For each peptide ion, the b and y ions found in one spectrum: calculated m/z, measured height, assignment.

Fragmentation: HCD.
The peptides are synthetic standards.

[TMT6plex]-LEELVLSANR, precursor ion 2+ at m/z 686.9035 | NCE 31
175.119 (999) y1
601.339 (849) b3
343.254 (669) b1
472.297 (549) b2
659.383 (320) y6
560.315 (260) y5
447.231 (230) y4
360.199 (110) y3
289.162 (100) y2

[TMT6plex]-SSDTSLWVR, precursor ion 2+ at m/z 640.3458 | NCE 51
519.261 (999) b3
175.119 (869) y1
707.341 (549) b5
620.309 (500) b4
317.202 (200) b1
404.234 (140) b2
274.187 (110) y2
761.430 (100) y6
460.267 (90) y3
820.425 (70) b6
573.351 (40) y4
660.383 (40) y5

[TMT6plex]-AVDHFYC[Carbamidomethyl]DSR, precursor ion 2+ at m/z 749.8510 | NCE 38
262.151 (999) y2
515.303 (769) b3
984.399 (509) y7
301.207 (360) b1
652.362 (280) b4
175.119 (270) y1
400.276 (130) b2
799.430 (110) b5
400.219 (100) b5++
1237.551 (100) b8
700.272 (80) y5
847.340 (80) y6
537.209 (50) y4
962.493 (50) b6
1099.426 (50) y8
619.279 (40) b8++
377.178 (30) y3
481.750 (30) b6++
1198.495 (30) y9

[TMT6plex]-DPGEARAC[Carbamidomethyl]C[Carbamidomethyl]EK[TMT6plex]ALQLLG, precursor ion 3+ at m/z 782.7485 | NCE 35
345.197 (999) b1
1001.524 (370) y16++
628.314 (220) b4
859.966 (100) y13++
189.123 (70) y2
428.230 (60) b6++
688.300 (50) b10++
499.271 (40) b3
699.351 (40) b5
866.929 (30) b11++
958.990 (30) b13++
1023.019 (30) b14++
442.250 (20) b2
463.748 (20) b7++
902.448 (20) b12++
924.487 (20) y14++
1086.520 (20) b8
543.764 (10) b8++

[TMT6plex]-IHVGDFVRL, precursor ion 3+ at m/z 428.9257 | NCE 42
343.254 (999) b1
480.313 (340) b2
534.340 (140) y4
240.660 (130) b2++
706.388 (110) y6
376.219 (60) b5++
288.203 (40) y2
387.271 (40) y3
318.705 (20) b4++
649.367 (20) y5
805.457 (20) y7
751.430 (10) b5